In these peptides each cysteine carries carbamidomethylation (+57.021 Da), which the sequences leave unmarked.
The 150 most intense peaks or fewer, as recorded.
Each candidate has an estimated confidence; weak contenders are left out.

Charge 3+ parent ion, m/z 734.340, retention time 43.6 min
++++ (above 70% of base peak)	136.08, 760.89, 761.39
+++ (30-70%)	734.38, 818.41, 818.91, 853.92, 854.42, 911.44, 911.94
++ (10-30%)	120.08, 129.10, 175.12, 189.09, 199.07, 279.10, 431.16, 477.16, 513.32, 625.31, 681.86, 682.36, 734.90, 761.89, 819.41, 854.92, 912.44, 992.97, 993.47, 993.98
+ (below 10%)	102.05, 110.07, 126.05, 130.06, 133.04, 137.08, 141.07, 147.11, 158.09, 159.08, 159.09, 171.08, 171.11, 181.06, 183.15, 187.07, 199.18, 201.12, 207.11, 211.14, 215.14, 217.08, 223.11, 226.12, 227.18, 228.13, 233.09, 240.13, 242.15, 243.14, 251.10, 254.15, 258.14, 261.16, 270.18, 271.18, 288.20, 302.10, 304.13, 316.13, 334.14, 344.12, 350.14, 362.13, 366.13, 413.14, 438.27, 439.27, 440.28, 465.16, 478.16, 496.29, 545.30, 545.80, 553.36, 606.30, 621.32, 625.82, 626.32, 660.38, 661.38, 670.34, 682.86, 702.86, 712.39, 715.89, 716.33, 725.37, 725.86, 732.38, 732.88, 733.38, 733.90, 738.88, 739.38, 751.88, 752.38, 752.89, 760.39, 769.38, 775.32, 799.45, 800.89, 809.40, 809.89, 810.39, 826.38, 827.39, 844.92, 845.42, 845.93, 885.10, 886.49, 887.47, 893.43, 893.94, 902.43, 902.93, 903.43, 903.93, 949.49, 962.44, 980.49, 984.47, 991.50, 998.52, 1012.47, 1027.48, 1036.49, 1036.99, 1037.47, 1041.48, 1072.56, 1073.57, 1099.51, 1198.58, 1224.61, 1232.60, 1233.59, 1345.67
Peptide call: ESYDADGTLCWSRFPQIR, probability 0.99
Share of listed intensity explained: 77% | Residues the ladder does not order: W11-R13, P15-Q16
Assignments: 175.12: y1, 288.20: y2, 513.32: y4, 660.38: y5, 545.30: y8++, 625.31: y9++, 681.86: y10++, 732.38: y11++, 760.89: y12++, 818.41: y13++, 853.92: y14++, 911.44: y15++, 992.97: y16++, 1036.49: y17++, 217.08: b2, 158.09: y1-NH3, 271.18: y2-NH3, 496.29: y4-NH3, 799.45: y6-NH3, 886.49: y7-NH3, 1072.56: y8-NH3, 1232.60: y9-NH3, 751.88: y12-H2O++, 752.38: y12-NH3++, 809.40: y13-H2O++, 809.89: y13-NH3++, 844.92: y14-H2O++, 902.43: y15-H2O++, 1027.48: y17-H2O++, 199.07: b2-H2O, 362.13: b3-H2O, 477.16: b4-H2O, 102.05: a1, 189.09: a2, 141.07: int. GT-H2O, 159.08: int. GT, 187.07: int. DA, 215.14: int. TL, 223.11: int. SY-CO, 226.12: int. PQ, 233.09: int. SY-H2O, 242.15: int. QI, 251.10: int. SY, 279.10: int. YD, 302.10: int. DAD, 350.14: int. YDA, 366.13: int. SYD, 465.16: int. YDAD, 120.08: imm F, 133.04: imm C(cam), 136.08: imm Y, 159.09: imm W, 137.08: imm Y iso1, 478.16: b4-H2O iso1, 545.80: y8++ iso1, 625.82: y9++ iso1, 626.32: y9++ iso2, 682.36: y10++ iso1, 682.86: y10++ iso2, 732.88: y11++ iso1, 733.38: y11++ iso2, 752.89: y12-NH3++ iso1, 761.39: y12++ iso1, 761.89: y12++ iso2, 810.39: y13-NH3++ iso1, 818.91: y13++ iso1, 819.41: y13++ iso2, 845.42: y14-H2O++ iso1, 854.42: y14++ iso1, 854.92: y14++ iso2, 902.93: y15-H2O++ iso1, 903.43: y15-H2O++ iso2, 903.93: y15-H2O++ iso3, 911.94: y15++ iso1, 912.44: y15++ iso2, 993.47: y16++ iso1, 993.98: y16++ iso2, 1036.99: y17++ iso1, 1073.57: y8-NH3 iso1

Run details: Experimental condition: run type: standard. Fragmentation by HCD. Material: synthetic peptides.